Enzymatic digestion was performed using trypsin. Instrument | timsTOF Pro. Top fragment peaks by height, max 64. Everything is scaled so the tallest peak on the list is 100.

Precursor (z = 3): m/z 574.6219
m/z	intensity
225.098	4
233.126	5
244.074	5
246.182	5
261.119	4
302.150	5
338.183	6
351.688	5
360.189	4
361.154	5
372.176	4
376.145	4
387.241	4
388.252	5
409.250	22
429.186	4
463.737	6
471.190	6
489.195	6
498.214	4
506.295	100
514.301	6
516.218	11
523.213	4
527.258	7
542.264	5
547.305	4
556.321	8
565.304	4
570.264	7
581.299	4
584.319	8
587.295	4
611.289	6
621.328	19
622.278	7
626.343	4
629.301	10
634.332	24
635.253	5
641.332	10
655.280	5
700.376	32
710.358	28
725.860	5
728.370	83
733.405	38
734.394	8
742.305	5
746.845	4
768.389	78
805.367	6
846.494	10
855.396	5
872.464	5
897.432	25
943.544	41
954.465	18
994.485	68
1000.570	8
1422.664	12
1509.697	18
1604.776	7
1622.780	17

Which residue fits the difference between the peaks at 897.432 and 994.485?
A gap of 97.053 fits proline (P), residue mass 97.053.

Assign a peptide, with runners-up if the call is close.
* VLSHFGSPEFDPYVK (0.99)

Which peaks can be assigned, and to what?
225.10 internal SH; 246.18 y2; 338.18 internal LSH; 360.19 internal PYV; 429.19 internal SHFG; 489.20 internal PEFD; 506.30 y4; 523.21 internal FDPY; 542.26 b10-H2O 2+; 556.32 a5; 584.32 b5; 621.33 y5; 700.38 a7; 710.36 b7-H2O; 728.37 b7; 746.85 y13-NH3 2+; 768.39 y6; 897.43 y7; 954.47 b9; 994.49 y8; 1422.66 y12; 1509.70 y13; 1604.78 y14-H2O; 1622.78 y14

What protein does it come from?
Ectonucleotide pyrophosphatase/phosphodiesterase 1 (NPP1, P25353), residues 144 to 158.

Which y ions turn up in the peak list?
y2, y4, y5, y6, y7, y8, y12, y13 and y14.